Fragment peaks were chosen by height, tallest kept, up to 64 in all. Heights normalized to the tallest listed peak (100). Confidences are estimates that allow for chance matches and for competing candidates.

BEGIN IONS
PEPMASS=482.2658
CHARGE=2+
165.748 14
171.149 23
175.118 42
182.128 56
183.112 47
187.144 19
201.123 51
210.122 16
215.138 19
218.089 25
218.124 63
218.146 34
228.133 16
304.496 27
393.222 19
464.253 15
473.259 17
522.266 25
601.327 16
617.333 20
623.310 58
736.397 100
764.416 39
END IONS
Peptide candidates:
* QVLTEAFR (near certain)
Mods: none; Chemical formula: C43H70N12O13; Calculated monoisotopic mass: 962.5185 Da; Peptide ends: one end was not made by the enzyme; Order taken from the database: Q1-V2, A6-F7
Annotated peaks: 175.118 = y(1)+; 210.122 = b(2)-H2O+; 228.133 = b(2)+; 393.222 = y(3)+; 473.259 = parent-H2O++; 522.266 = y(4)+; 623.310 = y(5)+; 736.397 = y(6)+

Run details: Source organism: Homo sapiens. Experimental condition: material: cells; extract: streptavidin pull-down of biotinylated proteins. Peptides were produced with trypsin as the protease. Instrument used: Q Exactive HF. Where isotope peaks gave a fragment's charge, it was converted to its singly charged m/z.